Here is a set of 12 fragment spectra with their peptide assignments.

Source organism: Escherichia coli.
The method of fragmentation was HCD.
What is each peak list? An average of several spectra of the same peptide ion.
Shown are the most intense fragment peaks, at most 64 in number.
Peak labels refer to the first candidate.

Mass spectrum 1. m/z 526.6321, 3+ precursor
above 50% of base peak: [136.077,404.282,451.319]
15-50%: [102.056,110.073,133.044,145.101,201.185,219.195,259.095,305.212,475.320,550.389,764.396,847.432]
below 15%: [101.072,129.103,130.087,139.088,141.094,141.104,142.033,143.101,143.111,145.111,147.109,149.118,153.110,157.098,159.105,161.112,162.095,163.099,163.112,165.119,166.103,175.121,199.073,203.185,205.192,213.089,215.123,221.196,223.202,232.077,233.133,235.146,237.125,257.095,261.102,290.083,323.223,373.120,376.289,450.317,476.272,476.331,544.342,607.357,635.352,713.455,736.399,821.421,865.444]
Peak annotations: 451.319 = y1 +K[iTRAQ8plex] | 550.389 = y2 +V | 713.455 = y3 +Y | 404.282 = b1 +[iTRAQ8plex]-V | 475.320 = b2 +A | 635.352 = b3 +C[Carbamidomethyl] | 764.396 = b4 +E | 865.444 = b5 +T | 847.432 = b5-H2O | 376.289 = a1 | 607.357 = a3 | 736.399 = a4 | 232.077 = int(AC[Carbamidomethyl]) | 290.083 = int(C[Carbamidomethyl]E) | 102.056 = imm E | 133.044 = imm C(cam) | 136.077 = imm Y | 305.212 = cleaved tag | 476.331 = b2 isotope
Peptide matches:
#1 [iTRAQ8plex]-VAC[Carbamidomethyl]ETYVK[iTRAQ8plex] (secure, 99%)
Elemental formula: C56[13C]14H116N16[15N]2O20S
Bond coverage: 7 of 7
Taxon: Escherichia coli
Order taken from the database: none

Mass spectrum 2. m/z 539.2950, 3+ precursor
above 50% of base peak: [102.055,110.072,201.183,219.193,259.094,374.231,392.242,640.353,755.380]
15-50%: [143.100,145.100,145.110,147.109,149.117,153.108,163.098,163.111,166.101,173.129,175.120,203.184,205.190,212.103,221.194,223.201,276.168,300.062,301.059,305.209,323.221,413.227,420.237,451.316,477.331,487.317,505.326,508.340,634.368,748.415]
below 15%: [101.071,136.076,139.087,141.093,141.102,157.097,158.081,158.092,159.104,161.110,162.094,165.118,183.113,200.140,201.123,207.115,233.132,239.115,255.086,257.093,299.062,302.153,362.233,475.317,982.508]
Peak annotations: 175.120 = y1 +R | 276.168 = y2 +T | 413.227 = y3 +H | 207.115 = y3++ | 640.353 = y5 +NL | 755.380 = y6 +D | 982.508 = y8 +NL | 392.242 = b1 +[iTRAQ8plex]-S | 505.326 = b2 +I | 634.368 = b3 +E | 748.415 = b4 +N | 158.092 = y1-NH3 | 487.317 = b2-H2O | 477.331 = a2 | 102.055 = imm E | 110.072 = imm H | 305.209 = cleaved tag
Peptide matches:
#1 [iTRAQ8plex]-SIENLDNLHTR (secure, 99%)
Elemental formula: C61[13C]7H114N21[15N]O23
Bond coverage: 9 of 10
Taxon: Escherichia coli
Order taken from the database: N7-L8

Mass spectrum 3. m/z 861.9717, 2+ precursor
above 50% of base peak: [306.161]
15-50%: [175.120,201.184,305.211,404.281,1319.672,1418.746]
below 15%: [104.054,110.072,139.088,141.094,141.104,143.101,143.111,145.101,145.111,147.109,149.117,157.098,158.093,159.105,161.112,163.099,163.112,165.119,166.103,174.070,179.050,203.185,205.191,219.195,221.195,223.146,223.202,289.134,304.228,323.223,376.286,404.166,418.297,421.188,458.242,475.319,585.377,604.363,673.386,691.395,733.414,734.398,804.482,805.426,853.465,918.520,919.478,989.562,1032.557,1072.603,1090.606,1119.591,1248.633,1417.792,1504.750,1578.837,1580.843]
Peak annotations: 175.120 = y1 +R | 306.161 = y2 +M | 421.188 = y3 +D | 734.398 = y6 +TLV | 805.426 = y7 +A | 919.478 = y8 +N | 1032.557 = y9 +L | 1119.591 = y10 +S | 1248.633 = y11 +E | 1319.672 = y12 +A | 404.281 = b1 +[iTRAQ8plex]-V | 475.319 = b2 +A | 604.363 = b3 +E | 691.395 = b4 +S | 804.482 = b5 +L | 918.520 = b6 +N | 989.562 = b7 +A | 1090.606 = b8 +T | 1417.792 = b11 +LVD | 158.093 = y1-NH3 | 289.134 = y2-NH3 | 404.166 = y3-NH3 | 673.386 = b4-H2O | 1072.603 = b8-H2O | 376.286 = a1 | 853.465 = prec-NH3++ | 104.054 = imm M | 305.211 = cleaved tag
Peptide matches:
#1 [iTRAQ8plex]-VAESLNATLVDMR (secure, 99%)
Elemental formula: C66[13C]7H127N20[15N]O24S
Bond coverage: 11 of 12
Taxon: Escherichia coli
Order taken from the database: L9-V10

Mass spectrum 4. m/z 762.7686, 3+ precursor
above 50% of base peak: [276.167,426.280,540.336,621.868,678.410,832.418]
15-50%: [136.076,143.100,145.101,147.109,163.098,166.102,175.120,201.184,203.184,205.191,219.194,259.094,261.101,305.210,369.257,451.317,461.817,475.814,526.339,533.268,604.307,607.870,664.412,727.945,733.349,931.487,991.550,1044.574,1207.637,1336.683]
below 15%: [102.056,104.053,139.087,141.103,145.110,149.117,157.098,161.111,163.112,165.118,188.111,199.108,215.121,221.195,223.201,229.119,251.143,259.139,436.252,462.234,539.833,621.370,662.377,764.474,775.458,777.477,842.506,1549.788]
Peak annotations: 175.120 = y1 +R | 276.167 = y2 +T | 462.234 = y4 +GE | 533.268 = y5 +A | 604.307 = y6 +A | 733.349 = y7 +E | 832.418 = y8 +V | 931.487 = y9 +V | 1044.574 = y10 +L | 1207.637 = y11 +Y | 1336.683 = y12 +E | 1549.788 = y14 +NV | 369.257 = b1++ +[iTRAQ8plex]-K[iTRAQ8plex] | 426.280 = b2++ +N | 475.814 = b3++ +V | 540.336 = b4++ +E | 621.868 = b5++ +Y | 678.410 = b6++ +L | 727.945 = b7++ +V | 777.477 = b8++ +V | 259.139 = y2-NH3 | 229.119 = int(VE) | 102.056 = imm E | 136.076 = imm Y | 305.210 = cleaved tag
Peptide matches:
#1 [iTRAQ8plex]-K[iTRAQ8plex]NVEYLVVEAAGETR (secure, 99%)
Elemental formula: C87[13C]14H168N26[15N]2O31
Bond coverage: 13 of 14
Taxon: Escherichia coli
Order taken from the database: G12-E13

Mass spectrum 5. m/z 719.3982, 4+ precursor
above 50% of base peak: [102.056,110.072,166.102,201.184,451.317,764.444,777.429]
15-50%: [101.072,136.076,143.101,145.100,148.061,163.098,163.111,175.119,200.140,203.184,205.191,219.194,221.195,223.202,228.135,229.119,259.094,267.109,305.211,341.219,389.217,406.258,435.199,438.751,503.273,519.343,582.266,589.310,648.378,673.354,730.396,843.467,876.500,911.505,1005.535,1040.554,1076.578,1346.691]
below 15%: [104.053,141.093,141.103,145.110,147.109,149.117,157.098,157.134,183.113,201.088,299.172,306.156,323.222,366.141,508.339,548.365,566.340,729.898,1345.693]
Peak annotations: 451.317 = y1 +K[iTRAQ8plex] | 566.340 = y2 +D | 764.444 = y4 +PT | 911.505 = y5 +F | 1040.554 = y6 +E | 589.310 = y7++ +H | 1345.693 = y9 +PA | 673.354 = y9++ | 729.898 = y10++ +L | 843.467 = y12++ +NL | 406.258 = b1 +[iTRAQ8plex]-T | 519.343 = b2 +L | 648.378 = b3 +E | 777.429 = b4 +E | 876.500 = b5 +V | 1005.535 = b6 +E | 1076.578 = b7 +A | 299.172 = int(AIN) | 306.156 = int(PAH) | 341.219 = int(INL) | 435.199 = int(PAHE) | 582.266 = int(PAHEF) | 102.056 = imm E | 110.072 = imm H | 305.211 = cleaved tag | 730.396 = y10++ isotope | 1346.691 = y9 isotope
Peptide matches:
#1 [iTRAQ8plex]-TLEEVEAINLLPAHEFPTDK[iTRAQ8plex] (secure, 99%)
Elemental formula: C116[13C]14H208N30[15N]2O40
Bond coverage: 16 of 19
Taxon: Escherichia coli
Order taken from the database: N9-L10, P12-A13, P17-T18

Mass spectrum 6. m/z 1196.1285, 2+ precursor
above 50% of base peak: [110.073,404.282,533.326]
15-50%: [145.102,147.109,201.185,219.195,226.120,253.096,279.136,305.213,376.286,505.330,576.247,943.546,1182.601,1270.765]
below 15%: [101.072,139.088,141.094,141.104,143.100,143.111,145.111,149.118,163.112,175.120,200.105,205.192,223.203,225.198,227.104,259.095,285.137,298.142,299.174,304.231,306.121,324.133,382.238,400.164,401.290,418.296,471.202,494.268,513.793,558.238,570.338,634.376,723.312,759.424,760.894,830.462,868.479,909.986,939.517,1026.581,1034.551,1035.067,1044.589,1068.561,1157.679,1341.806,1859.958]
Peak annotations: 576.247 = y5 | 723.312 = y6 +F | 404.282 = b1 +[iTRAQ8plex]-V | 533.326 = b2 +E | 759.424 = b4 +PE | 830.462 = b5 +A | 943.546 = b6 +L | 1044.589 = b7 +T | 1157.679 = b8 +L | 1270.765 = b9 +L | 1341.806 = b10 +A | 1034.551 = b16++ | 558.238 = y5-H2O | 1026.581 = b7-H2O | 376.286 = a1 | 505.330 = a2 | 200.105 = int(AQ) | 227.104 = int(EP) | 253.096 = int(HD) | 285.137 = int(FH) | 298.142 = int(PEA) | 324.133 = int(HDA) | 400.164 = int(FHD) | 471.202 = int(AFHD) | 101.072 = imm Q | 110.073 = imm H | 305.213 = cleaved tag | 1035.067 = b16++ isotope
Peptide matches:
#1 [iTRAQ8plex]-VEPEALTLLAQQAFHDASF (secure, 99%)
Elemental formula: C102[13C]7H167N26[15N]O33
Bond coverage: 12 of 18
Taxon: Escherichia coli
Order taken from the database: P3-E4, Q11-A13, H15-D16, A17-F19

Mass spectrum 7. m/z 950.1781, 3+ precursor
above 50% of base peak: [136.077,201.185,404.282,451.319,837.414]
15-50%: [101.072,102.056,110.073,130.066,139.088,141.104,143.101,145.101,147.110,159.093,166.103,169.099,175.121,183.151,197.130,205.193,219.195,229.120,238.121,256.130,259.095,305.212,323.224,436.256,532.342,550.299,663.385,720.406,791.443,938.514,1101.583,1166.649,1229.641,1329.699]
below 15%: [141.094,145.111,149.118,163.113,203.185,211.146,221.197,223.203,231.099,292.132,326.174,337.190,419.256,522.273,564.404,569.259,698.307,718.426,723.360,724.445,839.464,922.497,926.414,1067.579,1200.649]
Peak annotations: 451.319 = y1 +K[iTRAQ8plex] | 564.404 = y2 +L | 724.445 = y3 +C[Carbamidomethyl] | 839.464 = y4 +D | 1067.579 = y6 +DL | 1166.649 = y7 +V | 419.256 = b1 +[iTRAQ8plex]-N | 550.299 = b2 +M | 663.385 = b3 +I | 720.406 = b4 +G | 791.443 = b5 +A | 938.514 = b6 +F | 1101.583 = b7 +Y | 1229.641 = b8 +Q | 238.121 = int(PAS-H2O) | 256.130 = int(PAS) | 101.072 = imm Q | 136.077 = imm Y | 305.212 = cleaved tag
Peptide matches:
#1 [iTRAQ8plex]-NMIGAFYQPASVVVDLDC[Carbamidomethyl]LK[iTRAQ8plex] (secure, 99%)
Elemental formula: C114[13C]14H206N30[15N]2O36S2
Bond coverage: 14 of 19
Taxon: Escherichia coli
Order taken from the database: P9-V13, D15-L16

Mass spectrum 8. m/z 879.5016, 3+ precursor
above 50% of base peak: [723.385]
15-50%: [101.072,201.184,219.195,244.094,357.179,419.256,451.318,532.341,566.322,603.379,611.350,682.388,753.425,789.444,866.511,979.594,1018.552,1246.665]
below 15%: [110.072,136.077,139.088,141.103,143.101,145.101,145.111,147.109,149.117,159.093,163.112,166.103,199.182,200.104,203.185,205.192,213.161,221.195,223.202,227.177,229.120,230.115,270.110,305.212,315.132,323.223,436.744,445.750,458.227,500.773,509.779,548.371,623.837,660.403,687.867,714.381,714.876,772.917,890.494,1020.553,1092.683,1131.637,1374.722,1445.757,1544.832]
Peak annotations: 451.318 = y1 +K[iTRAQ8plex] | 611.350 = y2 +C[Carbamidomethyl] | 682.388 = y3 +A | 753.425 = y4 +A | 866.511 = y5 +I | 979.594 = y6 +L | 1092.683 = y7 +I | 419.256 = b1 +[iTRAQ8plex]-N | 532.341 = b2 +L | 603.379 = b3 +A | 660.403 = b4 +G | 789.444 = b5 +E | 890.494 = b6 +T | 1018.552 = b7 +Q | 1131.637 = b8 +L | 1246.665 = b9 +D | 1374.722 = b10 +Q | 1445.757 = b11 +A | 1544.832 = b12 +V | 199.182 = int(IL-CO) | 200.104 = int(QA) | 213.161 = int(VI) | 227.177 = int(IL) | 229.120 = int(LD) | 230.115 = int(TQ) | 244.094 = int(DQ) | 315.132 = int(DQA) | 357.179 = int(QLD) | 458.227 = int(TQLD) | 101.072 = imm Q | 305.212 = cleaved tag
Peptide matches:
#1 [iTRAQ8plex]-NLAGETQLDQAVILIAAC[Carbamidomethyl]K[iTRAQ8plex] (secure, 99%)
Elemental formula: C101[13C]14H198N30[15N]2O35S
Bond coverage: 18 of 18
Taxon: Escherichia coli
Order taken from the database: none

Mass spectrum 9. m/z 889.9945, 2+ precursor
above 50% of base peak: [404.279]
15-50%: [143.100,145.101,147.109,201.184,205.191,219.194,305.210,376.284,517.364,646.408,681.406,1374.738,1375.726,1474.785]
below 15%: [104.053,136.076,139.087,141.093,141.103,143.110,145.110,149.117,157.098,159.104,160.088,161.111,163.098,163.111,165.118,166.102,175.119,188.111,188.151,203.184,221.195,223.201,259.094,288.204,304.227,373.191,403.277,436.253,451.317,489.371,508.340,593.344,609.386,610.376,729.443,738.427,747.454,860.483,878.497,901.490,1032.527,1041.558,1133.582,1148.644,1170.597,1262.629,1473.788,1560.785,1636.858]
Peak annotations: 451.317 = y1 +K[iTRAQ8plex] | 508.340 = y2 +G | 609.386 = y3 +T | 738.427 = y4 +E | 901.490 = y5 +Y | 1032.527 = y6 +M | 1133.582 = y7 +T | 1262.629 = y8 +E | 1375.726 = y9 +I | 404.279 = b1 +[iTRAQ8plex]-V | 517.364 = b2 +I | 646.408 = b3 +E | 747.454 = b4 +T | 878.497 = b5 +M | 1041.558 = b6 +Y | 1170.597 = b7 +E | 729.443 = b4-H2O | 860.483 = b5-H2O | 376.284 = a1 | 489.371 = a2 | 104.053 = imm M | 136.076 = imm Y | 305.210 = cleaved tag
Peptide matches:
#1 [iTRAQ8plex]-VIETMYETGK[iTRAQ8plex] (secure, 99%)
Elemental formula: C65[13C]14H131N17[15N]2O24S
Bond coverage: 9 of 9
Order taken from the database: none

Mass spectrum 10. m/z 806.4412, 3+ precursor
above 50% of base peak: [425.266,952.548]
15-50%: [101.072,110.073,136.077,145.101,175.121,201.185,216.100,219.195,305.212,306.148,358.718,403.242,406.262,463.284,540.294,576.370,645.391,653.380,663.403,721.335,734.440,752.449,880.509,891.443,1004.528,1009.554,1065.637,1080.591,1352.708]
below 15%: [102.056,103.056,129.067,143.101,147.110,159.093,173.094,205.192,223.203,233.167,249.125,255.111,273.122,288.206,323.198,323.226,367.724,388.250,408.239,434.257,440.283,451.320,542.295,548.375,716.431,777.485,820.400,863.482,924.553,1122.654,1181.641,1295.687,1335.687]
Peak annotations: 175.121 = y1 +R | 288.206 = y2 +L | 425.266 = y3 +H | 540.294 = y4 +D | 653.380 = y5 +I | 752.449 = y6 +V | 880.509 = y7 +Q | 1009.554 = y8 +E | 1080.591 = y9 +A | 1181.641 = y10 +T | 1295.687 = y11 +N | 1352.708 = y12 +G | 406.262 = b1 +[iTRAQ8plex]-T | 463.284 = b2 +G | 576.370 = b3 +I | 663.403 = b4 +S | 734.440 = b5 +A | 952.548 = b7 +AF | 1065.637 = b8 +L | 1122.654 = b9 +G | 408.239 = y3-NH3 | 367.724 = y6-H2O++ | 863.482 = y7-NH3 | 1335.687 = y12-NH3 | 645.391 = b4-H2O | 716.431 = b5-H2O | 548.375 = a3 | 924.553 = a7 | 145.101 = int(TA-CO) | 173.094 = int(TA) | 216.100 = int(NT) | 255.111 = int(GNT-H2O) | 273.122 = int(GNT) | 403.242 = int(AAFL) | 101.072 = imm Q | 102.056 = imm E | 110.073 = imm H | 305.212 = cleaved tag
Peptide matches:
#1 [iTRAQ8plex]-TGISAAFLGNTAEQVIDHLR (secure, 99%)
Elemental formula: C99[13C]7H173N30[15N]O33
Bond coverage: 18 of 19
Taxon: Escherichia coli
Order taken from the database: A6-F7

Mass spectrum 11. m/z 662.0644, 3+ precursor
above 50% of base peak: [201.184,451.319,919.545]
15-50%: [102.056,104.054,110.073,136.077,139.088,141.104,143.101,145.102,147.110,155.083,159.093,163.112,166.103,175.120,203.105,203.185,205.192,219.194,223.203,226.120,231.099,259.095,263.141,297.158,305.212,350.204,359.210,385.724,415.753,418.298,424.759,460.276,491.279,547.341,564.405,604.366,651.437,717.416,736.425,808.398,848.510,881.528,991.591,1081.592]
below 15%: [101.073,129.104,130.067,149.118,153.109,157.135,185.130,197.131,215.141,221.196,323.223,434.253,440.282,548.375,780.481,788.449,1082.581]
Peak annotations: 451.319 = y1 +K[iTRAQ8plex] | 564.405 = y2 +L | 651.437 = y3 +S | 780.481 = y4 +E | 881.528 = y5 +T | 418.298 = b1 +[iTRAQ8plex]-L | 547.341 = b2 +E | 848.510 = b5 +STL | 919.545 = b6 +A | 717.416 = b4-H2O | 102.056 = imm E | 305.212 = cleaved tag
Peptide matches:
#1 [iTRAQ8plex]-LESTLAAITESLK[iTRAQ8plex] (secure, 99%)
Elemental formula: C74[13C]14H154N20[15N]2O28
Bond coverage: 9 of 12
Taxon: Escherichia coli
Order taken from the database: S3-L5, A7-I8

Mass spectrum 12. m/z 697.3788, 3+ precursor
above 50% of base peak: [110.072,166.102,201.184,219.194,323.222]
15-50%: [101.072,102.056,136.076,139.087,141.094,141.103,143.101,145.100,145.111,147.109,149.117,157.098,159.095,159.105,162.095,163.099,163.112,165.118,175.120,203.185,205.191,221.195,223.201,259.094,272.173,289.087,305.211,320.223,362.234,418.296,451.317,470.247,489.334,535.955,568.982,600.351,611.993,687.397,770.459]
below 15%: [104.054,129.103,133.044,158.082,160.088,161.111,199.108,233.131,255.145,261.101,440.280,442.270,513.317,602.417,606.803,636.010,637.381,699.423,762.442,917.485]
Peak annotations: 175.120 = y1 +R | 272.173 = y2 +P | 513.317 = y5 +GAI | 600.351 = y6 +S | 699.423 = y7 +V | 770.459 = y8 +A | 418.296 = b1 +[iTRAQ8plex]-L | 489.334 = b2 +A | 602.417 = b3 +I | 762.442 = b4 +C[Carbamidomethyl] | 255.145 = y2-NH3 | 133.044 = imm C(cam) | 305.211 = cleaved tag
Peptide matches:
#1 [iTRAQ8plex]-LAIC[Carbamidomethyl]GTAN[Deamidated]DVAVSGAIPR (secure, 99%)
Elemental formula: C82[13C]7H152N25[15N]O29S
Bond coverage: 10 of 17
Taxon: Escherichia coli
Order taken from the database: G5-V10, G14-I16